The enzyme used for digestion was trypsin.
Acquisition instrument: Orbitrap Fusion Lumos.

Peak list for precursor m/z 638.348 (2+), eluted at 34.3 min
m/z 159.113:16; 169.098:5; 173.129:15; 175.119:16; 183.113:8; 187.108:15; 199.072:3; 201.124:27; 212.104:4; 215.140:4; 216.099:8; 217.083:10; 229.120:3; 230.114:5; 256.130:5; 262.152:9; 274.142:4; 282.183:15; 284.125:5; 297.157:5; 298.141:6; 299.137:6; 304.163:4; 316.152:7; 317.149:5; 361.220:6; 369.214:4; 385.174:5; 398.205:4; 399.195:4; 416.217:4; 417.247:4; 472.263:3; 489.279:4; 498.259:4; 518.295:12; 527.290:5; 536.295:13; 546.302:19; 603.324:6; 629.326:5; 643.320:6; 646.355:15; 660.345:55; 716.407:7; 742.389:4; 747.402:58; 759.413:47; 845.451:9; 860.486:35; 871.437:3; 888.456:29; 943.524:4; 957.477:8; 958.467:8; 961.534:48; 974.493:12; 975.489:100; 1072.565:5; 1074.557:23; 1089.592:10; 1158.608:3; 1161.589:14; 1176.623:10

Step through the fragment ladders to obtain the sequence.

For precursor m/z 638.348 and charge 2+: neutral mass 1274.681 Da.

y ladder as read from the C-terminus, with water plus a proton (19.018) as the base:
y1 175.119: +156.101 = R
y2 304.163: +129.044 = E
y3 417.247: +113.084 = L/I
y4 518.295: +101.048 = T
y5 646.355: +128.060 = Q
y6 747.402: +101.047 = T
y7 860.486: +113.084 = L/I
y8 961.534: +101.048 = T
y9 1089.592: +128.058 = Q
y10 1176.623: +87.031 = S
MH+ - last y ion: 99.07 = V

In the b series, reading runs from the N-terminus and begins at a proton (1.007):
b2 187.108: +186.101 = maybe S + V; order not shown
b4 416.217: +229.109 = maybe Q + T; order not shown

The matching sequence is VSQTLTQTIER, which has a calculated mass of 1274.683 Da. Caveat: nothing in these steps tells L from I.

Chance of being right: 90%
Fragment ions: 159.11 a2 | 169.10 b2-18 | 175.12 y1 | 187.11 b2 | 297.16 b3-18 | 298.14 b3-17 | 299.14 SQT-18 internal | 304.16 y2 | 317.15 SQT internal | 398.21 b4-18 | 416.22 b4 | 417.25 y3 | 472.26 y8-18^2 | 518.30 y4 | 536.30 y9-18^2 | 629.33 y5-17 | 646.36 y5 | 747.40 y6 | 860.49 y7 | 943.52 y8-18 | 961.53 y8 | 1072.57 y9-17 | 1089.59 y9 | 1158.61 y10-18 | 1176.62 y10